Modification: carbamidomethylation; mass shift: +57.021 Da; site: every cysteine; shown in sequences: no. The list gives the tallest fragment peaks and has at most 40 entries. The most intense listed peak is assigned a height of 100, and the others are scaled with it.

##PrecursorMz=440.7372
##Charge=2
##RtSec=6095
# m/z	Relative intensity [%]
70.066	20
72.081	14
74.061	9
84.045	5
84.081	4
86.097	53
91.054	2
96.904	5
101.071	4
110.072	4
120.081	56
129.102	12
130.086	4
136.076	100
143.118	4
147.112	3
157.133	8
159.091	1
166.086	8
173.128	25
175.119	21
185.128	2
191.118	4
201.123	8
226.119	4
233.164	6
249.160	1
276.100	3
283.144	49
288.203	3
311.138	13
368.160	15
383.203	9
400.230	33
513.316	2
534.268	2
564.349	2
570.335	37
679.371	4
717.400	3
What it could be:
1. YFGIPQR - 0.98
Calculated monoisotopic mass: 879.4603 Da; Share of listed intensity explained: 76%; Stretches of unproven order: P5-Q6
Assignments: Imm-Y at 136.08, Imm-F at 120.08, Imm-L/I at 86.10, a2 at 283.14, y5 at 570.34, y3 at 400.23, y1 at 175.12, Imm-P at 70.07, b3 at 368.16, b2 at 311.14, y3-NH3 at 383.20, Imm-Q-NH3 at 84.05, int PQ at 226.12, Imm-Q at 101.07, y6 at 717.40, y4 at 513.32

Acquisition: Sampled organism(s): Phormidium sp. OSCR. Enzyme: trypsin. Spectra were recorded on Q Exactive using HCD fragmentation.